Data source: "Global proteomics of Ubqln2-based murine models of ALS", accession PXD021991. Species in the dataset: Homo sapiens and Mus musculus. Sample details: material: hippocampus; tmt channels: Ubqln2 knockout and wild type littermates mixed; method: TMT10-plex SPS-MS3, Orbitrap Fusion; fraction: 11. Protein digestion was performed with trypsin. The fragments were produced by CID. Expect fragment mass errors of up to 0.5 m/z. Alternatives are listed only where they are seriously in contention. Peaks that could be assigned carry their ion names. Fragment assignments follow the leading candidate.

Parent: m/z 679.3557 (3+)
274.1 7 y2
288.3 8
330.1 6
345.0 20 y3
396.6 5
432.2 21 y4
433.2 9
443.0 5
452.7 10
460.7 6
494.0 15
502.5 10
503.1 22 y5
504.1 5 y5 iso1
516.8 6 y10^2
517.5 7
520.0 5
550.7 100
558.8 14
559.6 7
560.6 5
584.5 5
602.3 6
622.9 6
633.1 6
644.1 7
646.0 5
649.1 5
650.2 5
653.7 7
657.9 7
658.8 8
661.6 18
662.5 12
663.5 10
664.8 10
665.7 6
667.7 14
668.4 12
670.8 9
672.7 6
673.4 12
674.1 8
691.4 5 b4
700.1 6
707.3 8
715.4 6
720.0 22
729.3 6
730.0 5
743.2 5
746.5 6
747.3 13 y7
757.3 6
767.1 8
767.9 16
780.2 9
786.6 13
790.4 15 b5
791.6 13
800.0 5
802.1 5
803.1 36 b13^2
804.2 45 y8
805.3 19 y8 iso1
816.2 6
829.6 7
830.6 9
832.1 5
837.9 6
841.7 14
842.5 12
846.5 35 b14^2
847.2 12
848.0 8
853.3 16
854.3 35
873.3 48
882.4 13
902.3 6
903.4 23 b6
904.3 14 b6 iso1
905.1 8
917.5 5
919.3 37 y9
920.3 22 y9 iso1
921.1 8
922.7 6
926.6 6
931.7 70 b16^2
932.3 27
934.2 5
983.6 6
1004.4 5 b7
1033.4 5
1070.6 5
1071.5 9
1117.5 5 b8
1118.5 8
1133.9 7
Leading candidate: (tmt)-ENFAVLTIDGDEASAVR - 99%
Modified residues: a TMT 6/10/11-plex tag on the N-terminus | Molecular formula: C85[13C]4H143N22[15N]O31 | Monoisotopic mass: 2035.0425 Da | Error: +1.4 ppm | Bonds covered: 12 of 16 | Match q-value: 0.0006 | From protein: Contactin-associated protein-like 2 (Cntnap2, Q9CPW0) | Taxon: Mus musculus | Measured neutral mass: 2035.045 Da